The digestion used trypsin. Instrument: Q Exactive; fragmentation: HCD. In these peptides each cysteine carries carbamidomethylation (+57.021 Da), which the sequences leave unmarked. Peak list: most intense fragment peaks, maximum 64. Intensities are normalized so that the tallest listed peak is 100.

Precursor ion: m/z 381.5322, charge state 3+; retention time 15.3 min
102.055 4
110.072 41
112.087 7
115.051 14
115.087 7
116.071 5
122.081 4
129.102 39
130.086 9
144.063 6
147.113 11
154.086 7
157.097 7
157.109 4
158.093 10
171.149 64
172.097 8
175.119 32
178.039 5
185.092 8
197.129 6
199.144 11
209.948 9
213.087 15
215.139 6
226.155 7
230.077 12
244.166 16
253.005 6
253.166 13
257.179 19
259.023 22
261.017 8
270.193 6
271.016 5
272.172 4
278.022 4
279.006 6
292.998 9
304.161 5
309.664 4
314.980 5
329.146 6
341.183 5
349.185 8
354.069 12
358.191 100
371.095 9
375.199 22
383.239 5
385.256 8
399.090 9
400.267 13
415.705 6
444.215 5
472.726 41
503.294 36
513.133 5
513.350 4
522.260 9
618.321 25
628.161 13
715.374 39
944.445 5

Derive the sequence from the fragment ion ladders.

The precursor at m/z 381.5322, charge 3+, has a neutral mass of 1141.575 Da.

y ladder, read from the C-terminal end, beginning with water plus a proton (19.018):
y1 175.119: +156.101 = R
y2 304.161: +129.042 = E
y3 375.199: +71.038 = A
y4 503.294: +128.095 = K
y5 618.321: +115.027 = D
y6 715.374: +97.053 = P
y? 944.445: +229.071 = tentatively D + N, order unknown
From the final y ion to the full peptide (MH+): 198.14 = a gap consistent with V + V

Putting the steps together: <gap 198.14><gap 229.071>PDKAER. This is not a full sequence.

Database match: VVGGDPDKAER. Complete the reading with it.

- VV: calculated 198.137, observed 198.14
- GGD: calculated 229.070, observed 229.071
Peptide mass: 1141.573 Da (calculated).

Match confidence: 99%
Fragment assignments: {"imm. E": 102.055, "imm. R-NH3": 112.087, "internal GG": 115.051, "internal VG-CO": 129.102, "internal VG": 157.097, "y_1-H2O": 157.109, "y_1-NH3": 158.093, "a_2": 171.149, "y_1": 175.119, "internal DP-CO": 185.092, "b_2": 199.144, "internal DP": 213.087, "internal GGD": 230.077, "y_2": 304.161, "y_5++": 309.664, "internal VGGD": 329.146, "internal PDK": 341.183, "y_6-H2O++": 349.185, "y_6++": 358.191, "y_3": 375.199, "y_7++": 415.705, "y_8++": 444.215, "y_9++": 472.726, "y_4": 503.294, "y_10++": 522.260, "y_5": 618.321, "y_6": 715.374, "y_9": 944.445}